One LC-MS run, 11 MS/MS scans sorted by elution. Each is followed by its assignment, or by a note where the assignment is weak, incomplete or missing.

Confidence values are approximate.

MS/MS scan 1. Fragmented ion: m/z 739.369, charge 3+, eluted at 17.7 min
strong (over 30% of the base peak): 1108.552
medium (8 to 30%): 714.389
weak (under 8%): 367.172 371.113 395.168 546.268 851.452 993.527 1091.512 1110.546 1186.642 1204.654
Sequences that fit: unidentified

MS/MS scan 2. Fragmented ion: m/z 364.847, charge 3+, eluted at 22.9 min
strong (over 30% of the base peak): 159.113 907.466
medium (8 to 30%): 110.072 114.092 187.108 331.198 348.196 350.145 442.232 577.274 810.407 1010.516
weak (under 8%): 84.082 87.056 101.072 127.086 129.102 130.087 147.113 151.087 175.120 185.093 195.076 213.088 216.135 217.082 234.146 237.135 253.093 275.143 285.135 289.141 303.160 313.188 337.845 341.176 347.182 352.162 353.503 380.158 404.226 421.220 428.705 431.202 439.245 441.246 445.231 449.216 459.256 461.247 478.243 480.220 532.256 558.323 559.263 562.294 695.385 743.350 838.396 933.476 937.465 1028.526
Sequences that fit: no peptide assigned

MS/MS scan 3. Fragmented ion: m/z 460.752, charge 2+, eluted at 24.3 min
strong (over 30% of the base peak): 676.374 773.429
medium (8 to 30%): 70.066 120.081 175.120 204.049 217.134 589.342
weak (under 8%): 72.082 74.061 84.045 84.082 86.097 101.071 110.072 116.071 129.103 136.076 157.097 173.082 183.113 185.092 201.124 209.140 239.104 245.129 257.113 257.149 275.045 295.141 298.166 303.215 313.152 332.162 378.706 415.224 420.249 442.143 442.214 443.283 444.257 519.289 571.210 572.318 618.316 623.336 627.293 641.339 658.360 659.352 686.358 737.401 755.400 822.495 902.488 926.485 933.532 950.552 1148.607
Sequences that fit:
  FPSQGTKR - 85%
What each peak is: 773.429 (y_7); 676.374 (y_6); 70.066 (imm. P); 120.081 (imm. F); 175.120 (y_1); 589.342 (y_5); 217.134 (a_2); 245.129 (b_2); 658.360 (y_6-H2O); 185.092 (internal-PS); 572.318 (y_5-NH3); 157.097 (internal-PS-CO); 444.257 (y_4-NH3); 659.352 (y_6-NH3); 74.061 (imm. T); 378.706 (y_7-NH3²⁺); 101.071 (imm. Q); 84.045 (imm. Q-NH3); 84.082 (imm. K-NH3); 295.141 (internal-PSQ-H2O); 442.214 (b_4-H2O); 313.152 (internal-PSQ); 332.162 (b_3); 303.215 (y_2)

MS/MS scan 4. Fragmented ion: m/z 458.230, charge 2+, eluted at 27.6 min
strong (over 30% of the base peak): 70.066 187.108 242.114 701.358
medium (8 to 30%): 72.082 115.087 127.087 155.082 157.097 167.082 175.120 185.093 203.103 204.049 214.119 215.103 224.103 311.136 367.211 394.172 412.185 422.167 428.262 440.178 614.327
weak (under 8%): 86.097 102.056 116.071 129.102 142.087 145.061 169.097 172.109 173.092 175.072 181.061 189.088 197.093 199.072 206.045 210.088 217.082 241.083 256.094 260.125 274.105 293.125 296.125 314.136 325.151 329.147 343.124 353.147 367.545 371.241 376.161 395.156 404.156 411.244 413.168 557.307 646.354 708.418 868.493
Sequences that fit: unassigned

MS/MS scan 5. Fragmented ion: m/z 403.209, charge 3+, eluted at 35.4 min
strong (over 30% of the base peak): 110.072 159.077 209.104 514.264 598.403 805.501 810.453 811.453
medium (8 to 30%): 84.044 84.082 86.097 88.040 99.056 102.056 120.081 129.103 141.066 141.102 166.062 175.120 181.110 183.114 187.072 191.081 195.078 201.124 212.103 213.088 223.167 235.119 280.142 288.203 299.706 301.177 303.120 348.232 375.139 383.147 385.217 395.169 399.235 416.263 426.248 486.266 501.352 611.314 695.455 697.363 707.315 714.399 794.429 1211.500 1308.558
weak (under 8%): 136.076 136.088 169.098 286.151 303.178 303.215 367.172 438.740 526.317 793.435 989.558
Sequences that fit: not identified

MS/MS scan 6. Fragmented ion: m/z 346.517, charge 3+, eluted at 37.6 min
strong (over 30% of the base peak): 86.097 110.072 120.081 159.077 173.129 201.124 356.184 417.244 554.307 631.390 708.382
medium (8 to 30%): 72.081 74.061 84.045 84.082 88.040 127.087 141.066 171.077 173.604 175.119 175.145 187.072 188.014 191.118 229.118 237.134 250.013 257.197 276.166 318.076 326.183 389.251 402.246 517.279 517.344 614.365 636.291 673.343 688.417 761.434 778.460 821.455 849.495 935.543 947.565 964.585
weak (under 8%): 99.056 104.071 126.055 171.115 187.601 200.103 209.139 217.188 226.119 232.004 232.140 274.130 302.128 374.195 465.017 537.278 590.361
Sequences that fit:
  HVHFDGLGR - 60%
What each peak is: 86.097 (imm. L/I); 120.081 (imm. F); 356.184 (b_3-H2O); 110.072 (imm. H); 175.119 (y_1); 402.246 (y_4); 88.040 (imm. D); 72.081 (imm. V); 517.279 (y_5); 636.291 (b_5); 237.134 (b_2); 232.140 (y_2); 187.601 (b_3²⁺); 374.195 (b_3); 209.139 (a_2)
Probable co-eluting peptide: DAAFNKITR (3+), giving 187.072 (b_2); 276.166 (y_2); 389.251 (y_3); 517.344 (y_4); 631.390 (y_5); 778.460 (y_6); 849.495 (y_7)

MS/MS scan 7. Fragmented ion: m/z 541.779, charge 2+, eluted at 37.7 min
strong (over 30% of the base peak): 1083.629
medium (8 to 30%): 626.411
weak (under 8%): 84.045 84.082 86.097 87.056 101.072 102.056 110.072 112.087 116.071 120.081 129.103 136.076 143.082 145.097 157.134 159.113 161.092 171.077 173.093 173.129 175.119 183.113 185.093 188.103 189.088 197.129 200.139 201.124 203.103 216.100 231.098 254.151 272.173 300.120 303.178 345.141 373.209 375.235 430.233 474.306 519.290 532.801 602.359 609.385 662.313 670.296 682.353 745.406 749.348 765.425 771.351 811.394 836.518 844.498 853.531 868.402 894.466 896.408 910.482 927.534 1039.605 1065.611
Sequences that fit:
  STEYQVVTR - 90%
What each peak is: 175.119 (y_1); 894.466 (y_7); 765.425 (y_6); 602.359 (y_5); 171.077 (b_2-H2O); 136.076 (imm. Y); 189.088 (b_2); 161.092 (a_2); 474.306 (y_4); 102.056 (imm. E); 300.120 (b_3-H2O); 84.045 (imm. E-H2O); 112.087 (imm. R-NH3); 375.235 (y_3); 101.072 (imm. Q)

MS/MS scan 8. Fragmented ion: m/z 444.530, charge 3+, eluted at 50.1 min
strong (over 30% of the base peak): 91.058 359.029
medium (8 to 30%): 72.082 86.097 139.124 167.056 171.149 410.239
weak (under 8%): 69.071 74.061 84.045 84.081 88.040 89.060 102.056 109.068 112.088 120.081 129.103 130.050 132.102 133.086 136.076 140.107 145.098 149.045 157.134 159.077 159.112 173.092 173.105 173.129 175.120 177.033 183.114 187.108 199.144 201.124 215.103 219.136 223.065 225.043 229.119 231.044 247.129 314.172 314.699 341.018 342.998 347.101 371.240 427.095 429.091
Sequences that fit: not identified

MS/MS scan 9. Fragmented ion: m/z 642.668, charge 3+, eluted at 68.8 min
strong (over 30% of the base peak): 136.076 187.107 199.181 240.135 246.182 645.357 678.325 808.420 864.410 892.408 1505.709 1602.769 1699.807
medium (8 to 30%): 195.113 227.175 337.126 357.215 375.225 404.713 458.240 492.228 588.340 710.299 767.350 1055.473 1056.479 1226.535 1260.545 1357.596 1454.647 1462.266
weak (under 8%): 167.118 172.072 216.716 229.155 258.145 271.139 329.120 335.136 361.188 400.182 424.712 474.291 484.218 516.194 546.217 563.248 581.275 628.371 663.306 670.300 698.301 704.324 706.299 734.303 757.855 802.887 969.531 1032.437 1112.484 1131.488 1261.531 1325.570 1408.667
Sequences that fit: unassigned

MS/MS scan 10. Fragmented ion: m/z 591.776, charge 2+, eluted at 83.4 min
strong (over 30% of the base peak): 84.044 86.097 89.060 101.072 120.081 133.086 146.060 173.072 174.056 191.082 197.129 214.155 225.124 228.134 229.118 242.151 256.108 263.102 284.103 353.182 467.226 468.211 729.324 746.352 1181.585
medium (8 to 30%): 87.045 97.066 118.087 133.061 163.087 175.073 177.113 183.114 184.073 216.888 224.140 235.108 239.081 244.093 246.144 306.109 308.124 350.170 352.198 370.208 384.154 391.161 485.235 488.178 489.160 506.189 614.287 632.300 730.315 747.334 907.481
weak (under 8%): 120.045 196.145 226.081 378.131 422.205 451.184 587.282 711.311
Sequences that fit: not identified

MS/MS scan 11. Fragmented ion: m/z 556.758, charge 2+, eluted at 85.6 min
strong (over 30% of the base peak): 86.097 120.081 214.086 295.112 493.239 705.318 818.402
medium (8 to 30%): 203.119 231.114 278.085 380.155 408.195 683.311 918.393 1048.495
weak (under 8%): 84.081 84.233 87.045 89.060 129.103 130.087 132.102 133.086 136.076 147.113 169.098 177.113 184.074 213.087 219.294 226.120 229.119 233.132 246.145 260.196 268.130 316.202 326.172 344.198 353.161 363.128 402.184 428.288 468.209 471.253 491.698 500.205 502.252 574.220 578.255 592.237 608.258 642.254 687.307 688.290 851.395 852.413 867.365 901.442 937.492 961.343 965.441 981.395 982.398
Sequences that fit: none found

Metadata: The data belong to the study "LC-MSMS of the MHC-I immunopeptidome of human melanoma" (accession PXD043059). The specimen is from Homo sapiens. Sample details: extract: MHC class I immunoprecipitated peptides. Sample preparation did not include digestion with a protease. The measurements were made on orbitrap.